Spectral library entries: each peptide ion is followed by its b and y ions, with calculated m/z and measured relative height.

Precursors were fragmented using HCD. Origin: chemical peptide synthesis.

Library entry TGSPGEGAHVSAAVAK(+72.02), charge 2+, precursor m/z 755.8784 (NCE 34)
BEGIN PEAKS
110.071 25 [Imm-H],
159.076 6 [b2],
343.161 9 [b4],
389.239 100 [y3],
400.183 8 [b5],
460.277 73 [y4],
586.247 8 [b7],
657.284 23 [b8]
END PEAKS

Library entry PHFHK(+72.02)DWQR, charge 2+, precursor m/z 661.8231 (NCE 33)
BEGIN PEAKS
175.119 17 [y1],
235.119 100 [b2],
303.178 3 [y2],
382.187 13 [b3],
417.698 1 [b6(2+)],
471.233 11 [y6(2+)],
489.257 34 [y3],
519.246 5 [b4],
544.767 14 [y7(2+)],
604.284 16 [y4],
613.297 47 [y8(2+)],
719.362 3 [b5],
804.400 30 [y5],
834.389 8 [b6],
941.459 75 [y6],
1020.469 2 [b7],
1088.527 99 [y7],
1148.527 2 [b8],
1225.586 8 [y8]
END PEAKS

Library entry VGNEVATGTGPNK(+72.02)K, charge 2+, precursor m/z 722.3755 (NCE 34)
BEGIN PEAKS
147.113 40 [y1],
157.097 8 [b2],
271.140 20 [b3],
347.229 11 [y2],
400.183 30 [b4],
461.272 3 [y3],
499.251 3 [b5],
558.325 17 [y4],
615.346 26 [y5],
716.394 13 [y6],
728.357 8 [b8],
773.415 42 [y7],
874.463 50 [y8],
945.500 100 [y9],
1044.568 36 [y10],
1173.611 5 [y11],
1344.675 5 [y13]
END PEAKS

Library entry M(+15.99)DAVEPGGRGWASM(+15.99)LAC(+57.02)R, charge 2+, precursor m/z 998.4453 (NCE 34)
BEGIN PEAKS
175.119 91 [y1],
263.070 86 [b2],
334.107 100 [b3],
1337.620 26 [y12]
END PEAKS

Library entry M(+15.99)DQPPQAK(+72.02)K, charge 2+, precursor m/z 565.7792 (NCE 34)
BEGIN PEAKS
147.113 50 [y1],
263.070 18 [b2],
347.229 19 [y2],
391.128 18 [b3],
418.266 16 [y3],
740.430 100 [y6],
983.516 12 [y8]
END PEAKS